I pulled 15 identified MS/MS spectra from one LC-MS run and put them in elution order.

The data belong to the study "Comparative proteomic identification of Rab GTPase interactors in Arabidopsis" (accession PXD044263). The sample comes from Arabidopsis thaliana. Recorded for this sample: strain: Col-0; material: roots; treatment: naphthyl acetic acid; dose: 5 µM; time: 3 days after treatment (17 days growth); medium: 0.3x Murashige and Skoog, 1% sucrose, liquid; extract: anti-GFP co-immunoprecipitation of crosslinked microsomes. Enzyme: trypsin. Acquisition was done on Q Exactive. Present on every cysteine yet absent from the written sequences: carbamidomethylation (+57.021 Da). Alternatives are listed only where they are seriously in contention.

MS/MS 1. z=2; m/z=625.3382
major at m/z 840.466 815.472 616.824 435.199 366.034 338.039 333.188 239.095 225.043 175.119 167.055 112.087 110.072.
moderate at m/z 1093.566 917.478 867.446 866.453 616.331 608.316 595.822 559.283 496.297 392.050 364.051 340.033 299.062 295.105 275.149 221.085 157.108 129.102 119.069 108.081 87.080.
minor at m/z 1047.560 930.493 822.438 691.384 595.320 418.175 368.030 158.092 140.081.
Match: RYDKKPESAR
Reliability: 0.99
Alternatives: n/a
Peaks accounted for: 112.087 R-NH3 immonium; 157.108 y1-H2O+; 158.092 y1-NH3+; 175.119 y1+; 333.188 y3+; 418.175 b3-NH3+; 435.199 b3+; 559.283 y5+; 616.331 p-H2O++; 616.824 p-NH3++; 691.384 b5+; 815.472 y7+; 917.478 b7+; 930.493 y8+; 1093.566 y9+

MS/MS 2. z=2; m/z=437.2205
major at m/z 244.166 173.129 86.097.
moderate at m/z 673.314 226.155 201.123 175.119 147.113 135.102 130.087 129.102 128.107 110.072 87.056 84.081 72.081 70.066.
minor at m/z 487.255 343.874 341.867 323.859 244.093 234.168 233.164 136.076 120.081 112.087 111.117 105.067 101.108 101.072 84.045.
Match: SIADQDPK
Reliability: 0.99
Alternatives: n/a
Peaks accounted for: 70.066 P immonium; 84.045 Q-NH3 immonium; 84.081 K-NH3 immonium; 86.097 L/I immonium; 101.072 Q immonium; 101.108 K immonium; 129.102 y1-H2O+; 130.087 y1-NH3+; 147.113 y1+; 173.129 a2+; 201.123 b2+; 226.155 y2-H2O+; 244.093 internal DQ; 244.166 y2+; 487.255 y4+; 673.314 y6+

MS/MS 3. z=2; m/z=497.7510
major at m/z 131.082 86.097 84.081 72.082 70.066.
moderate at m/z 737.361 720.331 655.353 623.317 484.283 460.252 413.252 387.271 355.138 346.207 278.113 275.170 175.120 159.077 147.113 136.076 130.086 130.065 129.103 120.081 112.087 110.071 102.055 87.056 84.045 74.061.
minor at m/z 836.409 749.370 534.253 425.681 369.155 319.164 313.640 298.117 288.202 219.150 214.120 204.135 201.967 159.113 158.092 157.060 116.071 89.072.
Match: SAVNYNAGAK
Reliability: 0.99
Alternatives: n/a
Peaks accounted for: 72.082 V immonium; 84.081 K-NH3 immonium; 87.056 N immonium; 129.103 y1-H2O+; 130.086 y1-NH3+; 131.082 a2+; 136.076 Y immonium; 147.113 y1+; 159.077 b2+; 214.120 internal VN; 275.170 y3+; 278.113 internal NY; 346.207 y4+; 460.252 y5+; 623.317 y6+; 720.331 b7+; 737.361 y7+

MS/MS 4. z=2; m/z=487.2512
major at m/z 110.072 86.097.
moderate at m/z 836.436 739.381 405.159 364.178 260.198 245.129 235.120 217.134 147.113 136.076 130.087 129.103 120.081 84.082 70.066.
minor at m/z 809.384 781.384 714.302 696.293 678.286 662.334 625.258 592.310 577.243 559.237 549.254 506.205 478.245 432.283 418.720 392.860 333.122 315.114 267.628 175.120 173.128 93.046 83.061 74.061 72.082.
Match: HPFCTALK
Reliability: 0.99
Alternatives: n/a
Peaks accounted for: 70.066 P immonium; 74.061 T immonium; 84.082 K-NH3 immonium; 86.097 L/I immonium; 110.072 H immonium; 120.081 F immonium; 129.103 y1-H2O+; 130.087 y1-NH3+; 147.113 y1+; 217.134 internal PF-CO; 235.120 b2+; 245.129 internal PF; 260.198 y2+; 315.114 internal CTA-H2O; 333.122 internal CTA; 364.178 b3-H2O+; 405.159 internal PFC; 418.720 y7++; 432.283 y4+; 478.245 p-H2O++; 506.205 internal PFCT; 577.243 internal PFCTA; 592.310 y5+; 625.258 b5-H2O+; 696.293 b6-H2O+; 714.302 b6+; 739.381 y6+; 809.384 b7-H2O+; 836.436 y7+

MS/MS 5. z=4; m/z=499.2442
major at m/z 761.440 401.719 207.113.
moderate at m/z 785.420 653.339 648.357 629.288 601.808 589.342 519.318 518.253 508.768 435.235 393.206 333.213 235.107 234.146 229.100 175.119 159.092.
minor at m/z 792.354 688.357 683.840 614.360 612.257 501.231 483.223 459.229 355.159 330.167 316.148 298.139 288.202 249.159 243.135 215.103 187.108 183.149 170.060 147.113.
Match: KDQEQYWVDPNRPYR
Reliability: 0.99
Alternatives: n/a
Peaks accounted for: 159.092 W immonium; 175.119 y1+; 187.108 internal VD-CO; 215.103 internal VD; 355.159 b3-NH3+; 393.206 y6-NH3++; 401.719 y6++; 435.235 y3+; 459.229 y7++; 483.223 b4-H2O+; 501.231 b4+; 508.768 y8++; 601.808 y9++; 612.257 b5-NH3+; 629.288 b5+; 688.357 y5-NH3+; 792.354 b6+

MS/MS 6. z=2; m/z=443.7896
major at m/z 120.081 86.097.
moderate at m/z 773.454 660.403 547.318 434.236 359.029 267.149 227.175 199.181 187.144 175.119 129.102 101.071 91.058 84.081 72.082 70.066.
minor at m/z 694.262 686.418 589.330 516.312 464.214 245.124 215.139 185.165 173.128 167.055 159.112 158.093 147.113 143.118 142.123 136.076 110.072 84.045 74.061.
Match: LIILTASR
Reliability: 0.99
Alternatives: n/a
Peaks accounted for: 74.061 T immonium; 86.097 L/I immonium; 158.093 y1-NH3+; 175.119 y1+; 187.144 internal LT-CO; 199.181 a2+; 215.139 internal LT; 227.175 b2+; 245.124 y2-NH3+; 434.236 y4+; 547.318 y5+; 660.403 y6+

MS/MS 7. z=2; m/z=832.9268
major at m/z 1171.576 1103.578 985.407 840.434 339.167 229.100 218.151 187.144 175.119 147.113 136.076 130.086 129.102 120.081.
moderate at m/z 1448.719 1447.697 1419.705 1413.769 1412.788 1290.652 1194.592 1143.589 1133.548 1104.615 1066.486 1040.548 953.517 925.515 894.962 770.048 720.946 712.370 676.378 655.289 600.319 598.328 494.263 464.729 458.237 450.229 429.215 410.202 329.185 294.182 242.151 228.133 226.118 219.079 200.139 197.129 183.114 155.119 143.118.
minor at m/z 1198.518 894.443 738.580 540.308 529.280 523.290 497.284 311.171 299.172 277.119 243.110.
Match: GRDVGLNQISMFEAK
Reliability: 0.99
Alternatives: n/a
Peaks accounted for: 120.081 F immonium; 129.102 y1-H2O+; 130.086 y1-NH3+; 147.113 y1+; 200.139 y2-H2O+; 218.151 y2+; 329.185 y3-H2O+; 494.263 y4+; 598.328 b6+; 712.370 b7+; 840.434 b8+; 925.515 a9+; 953.517 b9+; 1040.548 b10+; 1143.589 a11+; 1171.576 b11+; 1419.705 a13+; 1447.697 b13+

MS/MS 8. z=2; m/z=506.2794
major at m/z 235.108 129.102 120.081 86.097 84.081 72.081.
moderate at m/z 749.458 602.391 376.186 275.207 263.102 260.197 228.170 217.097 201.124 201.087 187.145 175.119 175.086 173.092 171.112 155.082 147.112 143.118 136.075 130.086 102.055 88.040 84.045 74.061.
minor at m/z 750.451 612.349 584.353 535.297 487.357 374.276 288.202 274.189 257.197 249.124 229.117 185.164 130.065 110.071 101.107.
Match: DFFDIVKK
Reliability: 0.99
Alternatives: n/a
Peaks accounted for: 72.081 V immonium; 84.081 K-NH3 immonium; 86.097 L/I immonium; 88.040 a1+; 101.107 K immonium; 120.081 F immonium; 129.102 y1-H2O+; 130.086 y1-NH3+; 147.112 y1+; 201.124 internal DI-CO; 228.170 internal VK; 229.117 internal DI; 235.108 a2+; 257.197 y2-H2O+; 263.102 b2+; 275.207 y2+; 374.276 y3+; 376.186 internal FDI; 487.357 y4+; 602.391 y5+; 749.458 y6+

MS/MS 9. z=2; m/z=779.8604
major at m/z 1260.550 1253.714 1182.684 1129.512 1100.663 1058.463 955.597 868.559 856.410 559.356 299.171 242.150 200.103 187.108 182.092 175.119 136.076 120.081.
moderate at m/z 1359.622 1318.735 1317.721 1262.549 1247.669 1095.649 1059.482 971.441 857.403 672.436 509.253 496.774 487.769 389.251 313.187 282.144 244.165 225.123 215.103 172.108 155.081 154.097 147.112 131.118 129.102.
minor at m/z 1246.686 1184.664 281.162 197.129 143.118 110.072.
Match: QAVMASDFAMGQFR
Reliability: 0.99
Alternatives: n/a
Peaks accounted for: 120.081 F immonium; 172.108 a2+; 175.119 y1+; 182.092 b2-H2O+; 200.103 b2+; 281.162 b3-H2O+; 282.144 b3-NH3+; 299.171 b3+; 856.410 y7+; 971.441 y8+; 1058.463 y9+; 1129.512 y10+; 1260.550 y11+; 1359.622 y12+
Likely co-fragmented peptide: IQASGM[Oxidation]SPVIGILTR, charge 2, m/z 779.93; its peaks: 242.150 b2+; 313.187 b3+; 389.251 y3+; 559.356 y5+; 672.436 y6+; 868.559 y8+; 955.597 y9+; 1246.686 y12+; 1317.721 y13+

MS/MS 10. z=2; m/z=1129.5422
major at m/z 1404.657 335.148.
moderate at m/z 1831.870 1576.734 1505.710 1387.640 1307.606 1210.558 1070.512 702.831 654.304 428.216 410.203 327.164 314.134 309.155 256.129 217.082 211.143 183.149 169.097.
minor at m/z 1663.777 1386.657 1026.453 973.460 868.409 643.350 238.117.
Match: SEPIPASATPPPSSAASFLDCR
Reliability: 0.99
Alternatives: n/a
Peaks accounted for: 169.097 internal PA; 183.149 internal PI-CO; 211.143 internal PI; 217.082 b2+; 238.117 internal PAS-H2O; 256.129 internal PAS; 314.134 b3+; 327.164 internal PASA; 335.148 y2+; 428.216 internal PASAT; 654.304 y12++; 702.831 y13++; 868.409 y7+; 1026.453 y9+; 1210.558 y11+; 1307.606 y12+; 1386.657 y13-H2O+; 1387.640 y13-NH3+; 1404.657 y13+; 1505.710 y14+; 1576.734 y15+; 1663.777 y16+; 1831.870 y18+

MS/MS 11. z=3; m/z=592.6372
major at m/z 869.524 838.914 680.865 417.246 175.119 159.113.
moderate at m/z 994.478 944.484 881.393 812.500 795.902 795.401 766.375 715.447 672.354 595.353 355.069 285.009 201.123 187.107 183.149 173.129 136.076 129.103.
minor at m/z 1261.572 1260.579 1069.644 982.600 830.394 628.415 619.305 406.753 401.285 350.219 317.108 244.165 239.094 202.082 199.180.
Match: VSNDPIRIDFSDLER
Reliability: 0.99
Alternatives: n/a
Peaks accounted for: 159.113 a2+; 175.119 y1+; 187.107 b2+; 202.082 internal SN; 317.108 internal SND; 417.246 y3+; 595.353 internal PIRID; 619.305 y5+; 672.354 y11-NH3++; 680.865 y11++; 766.375 y6+; 795.401 y13++; 830.394 y14-NH3++; 838.914 y14++; 881.393 y7+; 994.478 y8+
Likely co-fragmented peptide: LSLGPSNIILR, charge 2, m/z 591.86; its peaks: 201.123 b2+; 401.285 y3+; 628.415 y5+; 715.447 y6+; 812.500 y7+; 869.524 y8+; 982.600 y9+

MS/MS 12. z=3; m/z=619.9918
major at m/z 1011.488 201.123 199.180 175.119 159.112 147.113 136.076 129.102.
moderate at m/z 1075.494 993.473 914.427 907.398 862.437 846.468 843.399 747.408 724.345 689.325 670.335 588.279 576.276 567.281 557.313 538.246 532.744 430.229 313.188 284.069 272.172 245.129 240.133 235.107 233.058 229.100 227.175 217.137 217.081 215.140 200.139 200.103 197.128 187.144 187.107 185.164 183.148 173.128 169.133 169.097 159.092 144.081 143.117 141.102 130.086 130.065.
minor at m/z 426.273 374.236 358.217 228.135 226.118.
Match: IILMAGAIPAAM[Oxidation]TYYSR
Reliability: 0.90
Alternatives: n/a
Peaks accounted for: 136.076 Y immonium; 175.119 y1+; 199.180 a2+; 200.103 internal AGA; 227.175 b2+; 240.133 internal PAA; 313.188 internal AGAI; 358.217 internal ILM; 538.246 y9++; 588.279 y4+; 689.325 y5+; 843.399 y7-CH4SO+; 907.398 y7+; 1011.488 y9-CH4SO+; 1075.494 y9+

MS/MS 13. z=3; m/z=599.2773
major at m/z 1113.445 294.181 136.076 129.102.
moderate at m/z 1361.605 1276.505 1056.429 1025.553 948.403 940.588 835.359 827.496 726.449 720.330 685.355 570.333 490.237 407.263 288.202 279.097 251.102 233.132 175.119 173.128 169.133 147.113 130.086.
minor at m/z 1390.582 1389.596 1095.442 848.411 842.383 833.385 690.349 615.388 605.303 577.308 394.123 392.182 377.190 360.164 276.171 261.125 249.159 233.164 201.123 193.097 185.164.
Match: [Acetyl]-AGYRVEDDYDYLFK
Reliability: 0.99
Alternatives: n/a
Peaks accounted for: 129.102 y1-H2O+; 130.086 y1-NH3+; 136.076 Y immonium; 147.113 y1+; 251.102 internal DY-CO; 276.171 y2-H2O+; 279.097 internal DY; 294.181 y2+; 377.190 internal GYR; 392.182 internal DYL; 394.123 internal DDY; 407.263 y3+; 490.237 b4+; 570.333 y4+; 685.355 y5+; 833.385 b7+; 848.411 y6+; 948.403 b8+

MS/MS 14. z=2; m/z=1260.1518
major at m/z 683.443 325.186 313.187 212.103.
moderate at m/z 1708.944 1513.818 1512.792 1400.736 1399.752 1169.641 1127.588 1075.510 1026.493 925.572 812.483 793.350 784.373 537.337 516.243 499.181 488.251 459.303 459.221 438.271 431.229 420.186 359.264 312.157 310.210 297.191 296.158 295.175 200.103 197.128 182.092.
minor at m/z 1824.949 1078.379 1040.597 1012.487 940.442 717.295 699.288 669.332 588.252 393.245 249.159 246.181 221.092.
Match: QALYGYDPVLTEEDLEPNIIVK
Reliability: 0.99
Alternatives: n/a
Peaks accounted for: 182.092 b2-H2O+; 197.128 internal PV; 200.103 b2+; 212.103 internal PN; 221.092 internal YG; 246.181 y2+; 295.175 b3-H2O+; 296.158 b3-NH3+; 310.210 internal PVL; 312.157 internal DPV; 313.187 b3+; 325.186 internal PNI; 359.264 y3+; 438.271 internal PNII; 459.221 b4-NH3+; 499.181 internal YGYD; 516.243 b5-NH3+; 537.337 internal PNIIV; 683.443 y6+; 793.350 b7-H2O+; 812.483 y7+; 925.572 y8+; 1040.597 y9+; 1169.641 y10+; 1708.944 y15+

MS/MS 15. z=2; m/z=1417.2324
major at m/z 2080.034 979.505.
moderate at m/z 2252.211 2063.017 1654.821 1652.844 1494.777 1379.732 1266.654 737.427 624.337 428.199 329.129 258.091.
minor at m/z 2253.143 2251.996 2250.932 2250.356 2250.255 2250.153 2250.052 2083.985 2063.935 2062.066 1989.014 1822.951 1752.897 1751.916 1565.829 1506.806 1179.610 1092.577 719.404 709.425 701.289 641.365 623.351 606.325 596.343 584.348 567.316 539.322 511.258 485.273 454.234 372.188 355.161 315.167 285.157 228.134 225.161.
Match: GVLSNLGIPCAVSADISSLPTCSFVIR
Reliability: 0.99
Alternatives: n/a
Peaks accounted for: 228.134 internal NL; 258.091 internal PC; 285.157 internal NLG; 315.167 internal LSN; 329.129 internal PCA; 372.188 internal SNLG; 428.199 internal GIPC; 454.234 b5-NH3+; 567.316 b6-NH3+; 584.348 b6+; 623.351 b7-H2O+; 624.337 b7-NH3+; 641.365 b7+; 737.427 b8-NH3+; 979.505 y8+; 1092.577 y9+; 1179.610 y10+; 1266.654 y11+; 1379.732 y12+; 1494.777 y13+; 1565.829 y14+; 1652.844 y15+; 1654.821 b17+; 1751.916 y16+; 1822.951 y17+; 2063.017 y19-NH3+; 2080.034 y19+; 2250.153 y21+